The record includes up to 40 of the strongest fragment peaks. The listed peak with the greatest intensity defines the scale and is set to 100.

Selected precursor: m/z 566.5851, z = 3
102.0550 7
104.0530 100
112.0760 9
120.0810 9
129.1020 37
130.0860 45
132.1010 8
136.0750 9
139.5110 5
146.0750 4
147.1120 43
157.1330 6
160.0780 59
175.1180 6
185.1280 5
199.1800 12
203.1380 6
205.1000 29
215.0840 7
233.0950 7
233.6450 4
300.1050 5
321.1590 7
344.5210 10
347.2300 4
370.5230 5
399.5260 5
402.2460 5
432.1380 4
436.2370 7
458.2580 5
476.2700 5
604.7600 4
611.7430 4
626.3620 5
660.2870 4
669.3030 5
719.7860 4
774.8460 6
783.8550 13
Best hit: MTESFAQLFEESLK and a calcium ion in place of two protons (+37.947 Da), position not fixed by the fragments [low, 40%]
Annotated peaks:
y1: 147.11
y3: 347.23
y4: 476.27
y13^2+: 783.86
b2: 233.10
y1-18: 129.10
y1-17: 130.09
y4-18: 458.26
y11-17^2+: 660.29
y13-18^2+: 774.85
b2-18: 215.08
a2: 205.10
immonium E: 102.06
immonium M: 104.05
immonium F: 120.08

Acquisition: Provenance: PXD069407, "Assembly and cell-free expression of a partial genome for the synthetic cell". Conditions of this sample: material: cell-free expression reaction (PURE system); time: 16 h at 37 °C; extract: tryptic digest. Proteins were subjected to digestion with trypsin. Spectra from Q Exactive.